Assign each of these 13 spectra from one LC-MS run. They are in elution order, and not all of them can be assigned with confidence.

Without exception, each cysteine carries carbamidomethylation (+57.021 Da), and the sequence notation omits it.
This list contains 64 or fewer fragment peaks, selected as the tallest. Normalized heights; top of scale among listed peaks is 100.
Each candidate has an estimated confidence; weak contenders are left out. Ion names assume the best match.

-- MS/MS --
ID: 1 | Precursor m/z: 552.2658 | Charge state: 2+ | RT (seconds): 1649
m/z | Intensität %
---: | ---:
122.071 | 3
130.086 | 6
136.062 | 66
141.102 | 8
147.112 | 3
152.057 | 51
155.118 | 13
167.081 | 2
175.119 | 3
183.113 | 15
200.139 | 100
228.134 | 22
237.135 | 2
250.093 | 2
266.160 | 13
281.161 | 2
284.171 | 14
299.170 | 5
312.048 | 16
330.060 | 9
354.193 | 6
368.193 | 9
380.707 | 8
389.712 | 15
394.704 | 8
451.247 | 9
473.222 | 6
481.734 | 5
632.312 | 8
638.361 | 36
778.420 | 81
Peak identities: 147.11 is y1, 284.17 is y2, 638.36 is y6, 228.13 is b2, 299.17 is b3, 130.09 is y1-NH3, 266.16 is y2-H2O, 354.19 is y7-H3PO4++, 778.42 is y8-H3PO4, 389.71 is y8-H3PO4++, 281.16 is b3-H2O, 368.19 is b4-H3PO4, 200.14 is a2, 237.14 is int. VH
Top hit: NIAS[Phospho]PGTVHK
Estimated confidence: 0.99
Runners-up: n/a
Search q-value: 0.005 | Order taken from the database: N1-I2, P5-V8

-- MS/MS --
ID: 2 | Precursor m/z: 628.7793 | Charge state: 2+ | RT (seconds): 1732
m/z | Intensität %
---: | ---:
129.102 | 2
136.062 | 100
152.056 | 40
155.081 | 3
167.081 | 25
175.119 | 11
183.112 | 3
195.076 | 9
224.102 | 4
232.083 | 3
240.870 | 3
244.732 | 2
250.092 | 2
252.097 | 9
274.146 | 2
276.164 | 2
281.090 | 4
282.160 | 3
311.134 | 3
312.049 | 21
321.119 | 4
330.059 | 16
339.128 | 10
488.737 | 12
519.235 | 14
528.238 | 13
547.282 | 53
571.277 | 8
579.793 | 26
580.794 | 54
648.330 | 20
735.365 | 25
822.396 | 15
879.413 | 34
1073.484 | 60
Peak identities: 175.12 is y1, 276.16 is y2, 547.28 is y5, 648.33 is y6, 735.37 is y7, 822.40 is y8, 879.41 is y9, 488.74 is y10++, 281.09 is b2, 183.11 is b2-H3PO4, 579.79 is precursor-H3PO4++
Top hit: IS[Phospho]PGSSTPSSTR
Estimated confidence: 0.99
Runners-up: n/a
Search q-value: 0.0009 | Order taken from the database: I1-S2, P8-S10

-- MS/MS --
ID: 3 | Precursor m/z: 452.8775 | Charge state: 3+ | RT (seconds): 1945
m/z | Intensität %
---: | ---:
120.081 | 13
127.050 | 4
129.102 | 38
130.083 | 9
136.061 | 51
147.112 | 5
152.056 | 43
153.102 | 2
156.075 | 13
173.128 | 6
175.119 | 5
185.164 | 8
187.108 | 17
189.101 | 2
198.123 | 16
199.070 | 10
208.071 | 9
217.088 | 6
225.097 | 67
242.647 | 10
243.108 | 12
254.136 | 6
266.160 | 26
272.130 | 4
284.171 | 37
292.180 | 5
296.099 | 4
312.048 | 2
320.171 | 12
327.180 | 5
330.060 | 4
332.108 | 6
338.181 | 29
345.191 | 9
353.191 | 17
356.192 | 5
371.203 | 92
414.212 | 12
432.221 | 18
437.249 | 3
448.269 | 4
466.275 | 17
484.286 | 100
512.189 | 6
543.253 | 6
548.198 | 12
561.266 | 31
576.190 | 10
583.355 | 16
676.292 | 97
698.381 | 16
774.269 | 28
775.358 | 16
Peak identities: 147.11 is y1, 284.17 is y2, 371.20 is y3, 484.29 is y4, 242.65 is y4++, 583.36 is y5, 292.18 is y5++, 698.38 is y6, 414.21 is y7++, 296.10 is b2, 774.27 is b6, 129.10 is y1-H2O, 266.16 is y2-H2O, 353.19 is y3-H2O, 466.28 is y4-H2O, 198.12 is b2-H3PO4, 345.19 is b3-H3PO4, 432.22 is b4-H3PO4, 512.19 is b4-H2O, 561.27 is b5-H3PO4, 676.29 is b6-H3PO4, 775.36 is b7-H3PO4, 225.10 is int. SH, 320.17 is int. ISH-H2O, 332.11 is int. SED, 338.18 is int. ISH, 437.25 is int. VISH, 120.08 is Imm-F
Top hit: KS[Phospho]FSEDVISHK
Estimated confidence: 0.98
Runners-up: n/a
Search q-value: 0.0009 | Order taken from the database: K1-S2, F3-S4

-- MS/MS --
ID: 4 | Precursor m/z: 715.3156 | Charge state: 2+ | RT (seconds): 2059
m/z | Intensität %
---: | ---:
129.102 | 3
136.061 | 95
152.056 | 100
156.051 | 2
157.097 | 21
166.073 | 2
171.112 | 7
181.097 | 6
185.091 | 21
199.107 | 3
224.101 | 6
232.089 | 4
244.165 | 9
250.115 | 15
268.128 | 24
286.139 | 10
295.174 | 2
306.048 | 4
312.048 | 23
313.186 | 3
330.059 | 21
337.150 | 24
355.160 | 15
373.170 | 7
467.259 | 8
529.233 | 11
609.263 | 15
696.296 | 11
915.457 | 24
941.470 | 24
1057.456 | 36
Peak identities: 244.17 is y2, 609.26 is y5, 696.30 is y6, 1057.46 is y9, 529.23 is y9++, 185.09 is b2, 286.14 is b3, 373.17 is b4, 129.10 is y1-H2O, 313.19 is y3-H3PO4, 268.13 is b3-H2O, 355.16 is b4-H2O, 157.10 is a2
Top hit: SPTSPTYSPTS[Phospho]PK
Estimated confidence: 0.95
Runners-up: n/a
Order taken from the database: S1-P2, P5-Y7, P9-S11, P12-K13

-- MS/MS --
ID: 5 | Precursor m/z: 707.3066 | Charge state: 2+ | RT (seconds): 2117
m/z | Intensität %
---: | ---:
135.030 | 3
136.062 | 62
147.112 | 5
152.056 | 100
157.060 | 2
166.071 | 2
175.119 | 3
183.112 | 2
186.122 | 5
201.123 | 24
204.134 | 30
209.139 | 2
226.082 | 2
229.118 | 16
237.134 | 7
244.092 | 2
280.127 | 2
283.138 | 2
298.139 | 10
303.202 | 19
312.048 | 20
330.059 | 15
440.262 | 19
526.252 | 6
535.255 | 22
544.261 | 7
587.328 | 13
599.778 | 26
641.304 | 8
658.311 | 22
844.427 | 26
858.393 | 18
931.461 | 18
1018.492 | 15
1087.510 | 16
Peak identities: 147.11 is y1, 204.13 is y2, 303.20 is y3, 440.26 is y4, 587.33 is y5, 844.43 is y8, 931.46 is y9, 1018.49 is y10, 229.12 is b2, 186.12 is y2-H2O, 1087.51 is y11-H3PO4, 544.26 is y11-H3PO4++, 298.14 is b3-H3PO4, 201.12 is a2, 658.31 is precursor-H3PO4++, 209.14 is int. HV-CO, 237.13 is int. HV
Top hit: VES[Phospho]SSGEAFHVGK
Estimated confidence: 0.98
Runners-up: n/a
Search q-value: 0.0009 | Order taken from the database: V1-E2, G6-A8

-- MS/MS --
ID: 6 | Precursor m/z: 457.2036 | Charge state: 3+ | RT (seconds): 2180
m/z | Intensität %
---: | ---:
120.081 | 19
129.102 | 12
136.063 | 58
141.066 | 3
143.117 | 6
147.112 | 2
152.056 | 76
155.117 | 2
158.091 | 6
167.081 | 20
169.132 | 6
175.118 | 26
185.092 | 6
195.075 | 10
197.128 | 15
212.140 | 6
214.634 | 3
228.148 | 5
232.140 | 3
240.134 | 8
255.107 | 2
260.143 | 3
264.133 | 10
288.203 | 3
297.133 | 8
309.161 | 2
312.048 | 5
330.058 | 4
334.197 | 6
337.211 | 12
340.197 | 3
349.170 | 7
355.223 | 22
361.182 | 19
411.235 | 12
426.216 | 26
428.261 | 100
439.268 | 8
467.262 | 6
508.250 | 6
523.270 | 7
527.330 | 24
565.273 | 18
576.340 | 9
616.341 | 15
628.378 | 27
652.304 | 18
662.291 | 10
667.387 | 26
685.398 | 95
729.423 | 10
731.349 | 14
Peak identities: 175.12 is y1, 361.18 is y3, 508.25 is y4, 565.27 is y5, 652.30 is y6, 260.14 is b2, 158.09 is y1-NH3, 731.35 is y7-H2O, 426.22 is b4-H3PO4, 523.27 is b5-H3PO4, 120.08 is Imm-F
Top hit: KMS[Phospho]PPPSGFGER
Estimated confidence: 0.98
Runners-up: n/a
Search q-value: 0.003 | Order taken from the database: K1-M2, S3-P6, G10-E11

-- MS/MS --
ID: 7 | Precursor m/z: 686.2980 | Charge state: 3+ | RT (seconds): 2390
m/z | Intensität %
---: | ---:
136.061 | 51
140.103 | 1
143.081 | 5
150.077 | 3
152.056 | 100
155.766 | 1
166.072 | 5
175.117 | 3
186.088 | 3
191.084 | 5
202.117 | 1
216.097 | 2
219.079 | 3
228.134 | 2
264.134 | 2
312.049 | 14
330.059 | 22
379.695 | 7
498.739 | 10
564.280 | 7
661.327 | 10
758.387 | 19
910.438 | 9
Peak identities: 175.12 is y1, 564.28 is y4, 661.33 is y5, 758.39 is y6, 379.70 is y6++, 219.08 is b2, 191.08 is a2
Top hit: SMSQGAVANANST[Phospho]PPPYER
Estimated confidence: 0.55
Runners-up: SMSQGAVANANS[Phospho]TPPPYER 0.25; SMS[Phospho]QGAVANANSTPPPYER 0.10
Same sequence; the site is what is uncertain.

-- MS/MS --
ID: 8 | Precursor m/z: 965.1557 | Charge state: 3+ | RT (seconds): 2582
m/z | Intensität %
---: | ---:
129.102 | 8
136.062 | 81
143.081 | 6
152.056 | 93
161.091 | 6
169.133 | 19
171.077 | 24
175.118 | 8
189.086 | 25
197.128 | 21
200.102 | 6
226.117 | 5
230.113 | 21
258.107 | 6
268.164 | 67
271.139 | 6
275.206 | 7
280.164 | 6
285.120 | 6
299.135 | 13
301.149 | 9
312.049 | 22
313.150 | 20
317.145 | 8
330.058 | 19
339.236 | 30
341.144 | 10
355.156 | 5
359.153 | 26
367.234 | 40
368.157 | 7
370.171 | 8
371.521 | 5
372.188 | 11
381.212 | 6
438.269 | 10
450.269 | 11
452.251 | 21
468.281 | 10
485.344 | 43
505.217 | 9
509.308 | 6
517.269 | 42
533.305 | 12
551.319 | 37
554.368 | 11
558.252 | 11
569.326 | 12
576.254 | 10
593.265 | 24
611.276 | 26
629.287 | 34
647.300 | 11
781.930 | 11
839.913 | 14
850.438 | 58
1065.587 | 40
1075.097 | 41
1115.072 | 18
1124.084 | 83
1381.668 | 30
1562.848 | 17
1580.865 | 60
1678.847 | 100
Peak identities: 275.21 is y2, 485.34 is y4, 850.44 is y7, 1381.67 is y13, 1678.85 is y16, 839.91 is y16++, 1124.08 is y22++, 189.09 is b2, 505.22 is b5, 576.25 is b6, 647.30 is b7, 129.10 is y1-H2O, 554.37 is y5-H3PO4, 1580.87 is y16-H3PO4, 1075.10 is y22-H3PO4++, 1115.07 is y22-H2O++, 171.08 is b2-H2O, 258.11 is b3-H2O, 359.15 is b4-H2O, 558.25 is b6-H2O, 629.29 is b7-H2O, 161.09 is a2, 143.08 is int. AA, 169.13 is int. PV-CO, 197.13 is int. PV, 200.10 is int. QA, 230.11 is int. TQ, 268.16 is int. APV, 271.14 is int. QAA, 299.14 is int. STQ-H2O, 301.15 is int. TQA, 317.15 is int. STQ, 339.24 is int. PIK, 367.23 is int. PVAV, 372.19 is int. TQAA, 468.28 is int. PVAVT, 569.33 is int. PVAVTT
Top hit: TSSTQAAPVAVTTPTVSSGQATPTS[Phospho]PIKK
Estimated confidence: 0.85
Runners-up: n/a
Order taken from the database: T1-S2, S3-Q5, P8-T13, P14-V16, S17-T22, P23-S25, P26-I27

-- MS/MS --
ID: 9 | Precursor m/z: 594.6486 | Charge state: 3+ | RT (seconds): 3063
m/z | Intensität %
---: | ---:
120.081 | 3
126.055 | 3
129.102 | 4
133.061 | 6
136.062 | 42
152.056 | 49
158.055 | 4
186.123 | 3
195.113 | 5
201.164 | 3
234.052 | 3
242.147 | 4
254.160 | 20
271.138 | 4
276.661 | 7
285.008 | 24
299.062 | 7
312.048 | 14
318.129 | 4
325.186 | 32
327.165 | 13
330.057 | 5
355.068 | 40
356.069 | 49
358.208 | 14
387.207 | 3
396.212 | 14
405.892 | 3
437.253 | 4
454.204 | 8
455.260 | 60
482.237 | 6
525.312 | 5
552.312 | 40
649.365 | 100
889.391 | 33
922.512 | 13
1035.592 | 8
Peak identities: 358.21 is y4, 455.26 is y5, 552.31 is y6, 276.66 is y6++, 649.37 is y7, 325.19 is y7++, 254.16 is b2, 454.20 is b9++, 129.10 is y1-H2O, 186.12 is y2-H2O, 889.39 is b9-H2O, 922.51 is b10-H3PO4, 1035.59 is b11-H3PO4, 195.11 is int. PP
Top hit: RPAS[Phospho]TGGLSLLPPPPGGK
Estimated confidence: 0.45
Runners-up: RPASTGGLS[Phospho]LLPPPPGGK 0.25; RPAST[Phospho]GGLSLLPPPPGGK 0.20
Same sequence; the site is what is uncertain.

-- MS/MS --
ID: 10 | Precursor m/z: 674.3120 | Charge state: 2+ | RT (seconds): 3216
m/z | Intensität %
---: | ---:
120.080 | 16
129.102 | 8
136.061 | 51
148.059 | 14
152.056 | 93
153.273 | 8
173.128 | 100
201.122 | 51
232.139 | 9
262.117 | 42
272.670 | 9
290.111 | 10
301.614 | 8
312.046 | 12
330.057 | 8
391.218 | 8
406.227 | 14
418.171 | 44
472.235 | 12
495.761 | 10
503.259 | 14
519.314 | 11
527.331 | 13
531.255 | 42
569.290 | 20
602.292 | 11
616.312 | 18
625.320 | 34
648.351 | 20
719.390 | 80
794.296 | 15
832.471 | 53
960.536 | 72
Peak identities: 406.23 is y4, 519.31 is y5, 648.35 is y6, 719.39 is y7, 832.47 is y8, 960.54 is y10, 129.10 is y1-H2O, 290.11 is b3-H3PO4, 418.17 is b5-H3PO4, 531.26 is b6-H3PO4, 602.29 is b7-H3PO4, 625.32 is precursor-H3PO4++
Top hit: GS[Phospho]YGALAEITASK
Estimated confidence: 0.99
Runners-up: n/a
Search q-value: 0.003 | Order taken from the database: G1-Y3, G4-A5, T10-K13

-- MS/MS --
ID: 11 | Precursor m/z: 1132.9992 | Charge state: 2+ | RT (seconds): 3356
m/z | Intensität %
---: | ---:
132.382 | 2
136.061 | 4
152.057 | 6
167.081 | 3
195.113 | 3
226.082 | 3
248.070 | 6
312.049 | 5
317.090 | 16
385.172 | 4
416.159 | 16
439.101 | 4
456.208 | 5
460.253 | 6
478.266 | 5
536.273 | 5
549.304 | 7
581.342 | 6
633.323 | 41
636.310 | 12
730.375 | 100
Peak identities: 536.27 is y5, 633.32 is y6, 730.38 is y7, 248.07 is b2, 317.09 is b3-H3PO4, 416.16 is b4-H3PO4, 195.11 is int. PP, 478.27 is int. PPPSV, 549.30 is int. PPPSVA
Top hit: SCS[Phospho]VTDAVAEQGHLPPPSVAY
Estimated confidence: 0.75
Runners-up: S[Phospho]CSVTDAVAEQGHLPPPSVAY 0.10
Same sequence; the site is what is uncertain.

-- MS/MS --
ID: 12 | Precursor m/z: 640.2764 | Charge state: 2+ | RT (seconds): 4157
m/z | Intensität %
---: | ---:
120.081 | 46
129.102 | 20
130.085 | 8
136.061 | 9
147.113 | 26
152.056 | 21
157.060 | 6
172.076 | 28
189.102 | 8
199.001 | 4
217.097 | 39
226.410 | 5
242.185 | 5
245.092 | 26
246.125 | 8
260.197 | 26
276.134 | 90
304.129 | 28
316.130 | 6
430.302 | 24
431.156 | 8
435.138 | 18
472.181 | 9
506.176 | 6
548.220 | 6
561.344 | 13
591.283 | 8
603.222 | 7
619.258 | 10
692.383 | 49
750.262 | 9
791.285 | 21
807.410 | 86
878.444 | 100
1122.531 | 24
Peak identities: 147.11 is y1, 260.20 is y2, 430.30 is y4, 561.34 is y5, 692.38 is y6, 807.41 is y7, 878.44 is y8, 129.10 is y1-H2O, 130.09 is y1-NH3, 242.19 is y2-H2O, 157.06 is b2-H3PO4, 304.13 is b3-H3PO4, 591.28 is precursor-H3PO4++, 435.14 is int. DMMG, 120.08 is Imm-F
Top hit: SS[Phospho]FADMMGILK
Estimated confidence: 0.70
Runners-up: S[Phospho]SFADMMGILK 0.25
Same sequence; the site is what is uncertain.

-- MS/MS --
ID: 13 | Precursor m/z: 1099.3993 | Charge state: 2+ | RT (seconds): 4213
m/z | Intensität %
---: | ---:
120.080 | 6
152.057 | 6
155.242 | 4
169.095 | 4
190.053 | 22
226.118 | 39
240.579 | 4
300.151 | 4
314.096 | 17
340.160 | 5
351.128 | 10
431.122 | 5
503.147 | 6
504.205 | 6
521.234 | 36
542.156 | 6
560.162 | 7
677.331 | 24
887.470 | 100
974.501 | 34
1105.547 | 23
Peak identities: none made
Top hit: no reliable match

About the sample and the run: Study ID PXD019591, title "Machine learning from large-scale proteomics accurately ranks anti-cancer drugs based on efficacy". Taxon: Homo sapiens. Sample conditions: material: cancer cell line. The peptides result from digestion with trypsin. Measurements were performed with Q Exactive Plus as the instrument.